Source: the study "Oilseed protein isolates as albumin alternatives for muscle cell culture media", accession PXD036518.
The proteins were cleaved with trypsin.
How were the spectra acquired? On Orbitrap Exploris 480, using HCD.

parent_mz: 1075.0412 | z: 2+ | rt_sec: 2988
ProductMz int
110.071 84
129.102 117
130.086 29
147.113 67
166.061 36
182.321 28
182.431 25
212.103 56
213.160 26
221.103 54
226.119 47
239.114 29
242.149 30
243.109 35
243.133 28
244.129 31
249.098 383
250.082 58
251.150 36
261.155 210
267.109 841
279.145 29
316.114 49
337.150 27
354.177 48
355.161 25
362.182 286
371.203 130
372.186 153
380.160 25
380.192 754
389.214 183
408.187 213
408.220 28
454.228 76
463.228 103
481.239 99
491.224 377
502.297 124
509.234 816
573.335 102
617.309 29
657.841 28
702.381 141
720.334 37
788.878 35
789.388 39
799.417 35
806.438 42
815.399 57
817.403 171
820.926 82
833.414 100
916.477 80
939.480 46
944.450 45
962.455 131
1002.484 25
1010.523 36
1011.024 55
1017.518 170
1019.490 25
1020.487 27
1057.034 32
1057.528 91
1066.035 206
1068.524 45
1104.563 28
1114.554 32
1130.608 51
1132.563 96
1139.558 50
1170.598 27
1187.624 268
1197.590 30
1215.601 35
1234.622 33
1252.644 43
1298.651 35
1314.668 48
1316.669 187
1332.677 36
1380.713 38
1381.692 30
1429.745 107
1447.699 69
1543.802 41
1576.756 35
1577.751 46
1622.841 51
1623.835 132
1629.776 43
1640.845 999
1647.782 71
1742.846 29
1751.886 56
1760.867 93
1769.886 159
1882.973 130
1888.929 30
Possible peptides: {"EHLEPNLEGLTVDEAIQNK": 0.99}
Calculated monoisotopic mass: 2148.0699 Da
Precursor mass error: -0.9 ppm
Matched intensity: 87%
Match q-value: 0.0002
Order not shown by the fragments: none
Fragment ions: 110.071 is Imm-H; 129.102 is y1-H2O; 130.086 is y1-NH3; 147.113 is y1; 212.103 is internal-PN; 239.114 is a2; 242.149 is internal-IQ; 243.109 is internal-QN; 243.133 is internal-LE; 244.129 is y2-NH3; 249.098 is b2-H2O; 251.150 is internal-HL; 261.155 is y2; 267.109 is b2; 316.114 is internal-DEA; 362.182 is b3-H2O; 371.203 is y3-H2O; 372.186 is y3-NH3; 380.192 is b3; 389.214 is y3; 454.228 is internal-LEPN; 481.239 is a4; 491.224 is b4-H2O; 502.297 is y4; 509.234 is b4; 573.335 is y5; 617.309 is b11^2; 657.841 is b12-H2O^2; 702.381 is y6; 720.334 is b6; 788.878 is b14^2; 815.399 is b7-H2O; 817.403 is y7; 820.926 is y15^2; 833.414 is b7; 916.477 is y8; 944.450 is b8-H2O; 962.455 is b8; 1010.523 is y18^2; 1011.024 is y18^2 isotope; 1017.518 is y9; 1066.035 is prec-H2O^2; 1104.563 is a10; 1114.554 is b10-H2O; 1130.608 is y10; 1132.563 is b10; 1170.598 is y11-NH3; 1187.624 is y11; 1215.601 is b11-H2O; 1298.651 is y12-H2O; 1314.668 is b12-H2O; 1316.669 is y12; 1332.677 is b12; 1429.745 is y13; 1447.699 is b13; 1543.802 is y14; 1576.756 is b14; 1577.751 is b14 isotope; 1622.841 is y15-H2O; 1623.835 is y15-NH3; 1629.776 is b15-H2O; 1640.845 is y15; 1647.782 is b15; 1742.846 is b16-H2O; 1751.886 is y16-H2O; 1760.867 is b16; 1769.886 is y16; 1882.973 is y17; 1888.929 is b17